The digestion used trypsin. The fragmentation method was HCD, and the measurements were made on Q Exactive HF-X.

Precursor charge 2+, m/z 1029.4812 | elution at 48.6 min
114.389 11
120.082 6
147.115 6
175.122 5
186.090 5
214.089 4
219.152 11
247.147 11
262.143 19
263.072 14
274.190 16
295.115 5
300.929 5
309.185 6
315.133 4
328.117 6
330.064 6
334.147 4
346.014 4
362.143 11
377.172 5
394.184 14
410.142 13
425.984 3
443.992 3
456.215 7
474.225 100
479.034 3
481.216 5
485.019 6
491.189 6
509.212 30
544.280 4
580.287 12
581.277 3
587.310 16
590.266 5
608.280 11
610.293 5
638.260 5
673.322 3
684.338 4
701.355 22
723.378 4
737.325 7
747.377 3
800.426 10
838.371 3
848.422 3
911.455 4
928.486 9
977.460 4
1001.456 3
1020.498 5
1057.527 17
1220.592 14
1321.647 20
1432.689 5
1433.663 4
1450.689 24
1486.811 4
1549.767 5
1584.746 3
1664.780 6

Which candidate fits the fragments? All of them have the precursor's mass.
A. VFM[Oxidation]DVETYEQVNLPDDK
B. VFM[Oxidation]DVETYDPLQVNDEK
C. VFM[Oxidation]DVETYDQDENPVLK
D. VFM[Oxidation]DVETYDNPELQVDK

Option A, VFM[Oxidation]DVETYEQVNLPDDK.

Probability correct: 0.99
Marked peaks: imm(F) at 120.082, y1 at 147.115, a2 at 219.152, b2 at 247.147, y2 at 262.143, internal M[Oxidation]D at 263.072, internal FM[Oxidation] at 295.115, internal PDD at 328.117, internal M[Oxidation]DV at 362.143, y3 at 377.172, b3 at 394.184, internal FM[Oxidation]D at 410.142, y4-H2O at 456.215, y4 at 474.225, a4 at 481.216, internal M[Oxidation]DVE at 491.189, b4 at 509.212, b5-CH4SO at 544.280, a5 at 580.287, y5 at 587.310, b5-H2O at 590.266, b5 at 608.280, y6 at 701.355, b6 at 737.325, y7 at 800.426, b7 at 838.371, y8-NH3 at 911.455, y8 at 928.486, y9 at 1057.527, y10 at 1220.592, y11 at 1321.647, y12-H2O at 1432.689, y12-NH3 at 1433.663, y12 at 1450.689, y13 at 1549.767, b13 at 1584.746, y14 at 1664.780